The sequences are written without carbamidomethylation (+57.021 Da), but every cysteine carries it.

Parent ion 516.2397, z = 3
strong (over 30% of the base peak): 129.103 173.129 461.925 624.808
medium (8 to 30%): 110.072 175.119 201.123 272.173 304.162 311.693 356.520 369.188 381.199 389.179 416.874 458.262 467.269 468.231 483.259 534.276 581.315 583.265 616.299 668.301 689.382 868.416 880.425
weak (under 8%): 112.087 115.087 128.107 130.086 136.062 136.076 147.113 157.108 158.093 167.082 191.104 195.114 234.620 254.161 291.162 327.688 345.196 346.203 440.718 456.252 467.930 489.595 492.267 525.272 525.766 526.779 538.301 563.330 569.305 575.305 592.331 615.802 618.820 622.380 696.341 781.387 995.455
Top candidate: SIPRDPSDLSHS(+79.97)R
Estimated confidence: fair, 70%
Next best: SIPRDPSDLS(+79.97)HSR - speculative, 25%
The fragments leave the site open.
Source protein: Endonuclease/exonuclease/phosphatase family domain-containing protein 1 (EEPD1, Q7L9B9)
Precursor neutral mass: 1545.697 Da
Marked peaks under the best match:
y1: 175.119
b2: 201.123
b5: 569.305
b8: 868.416
y1-H2O: 157.108
y1-NH3: 158.093
y3-H3PO4: 381.199
y3-H3PO4++: 191.104
y4-H3PO4: 468.231
y4-H3PO4++: 234.620
y5-H3PO4: 581.315
y5-H3PO4++: 291.162
y6-H3PO4: 696.341
y8-H3PO4: 880.425
y8-H3PO4++: 440.718
y9-H3PO4: 995.455
y11-H3PO4++: 624.808
b10-H2O++: 525.766
a2: 173.129
int PR: 254.161
int PRD: 369.188
int PRDPSD: 668.301
imm H: 110.072
imm R-NH3: 112.087

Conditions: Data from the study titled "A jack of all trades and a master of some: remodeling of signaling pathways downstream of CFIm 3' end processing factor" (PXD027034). Organism of origin: Homo sapiens. Urea lysis, reduction and alkylation, Lys-C/trypsin digestion, C18 desalting, TMT 6-plex labelling, IMAC phosphopeptide enrichment; nano-LC C18 90 min gradient, Q Exactive HF, top-10 data-dependent acquisition. Sample details: material: cultured cells (cell line). The data come from Q Exactive HF.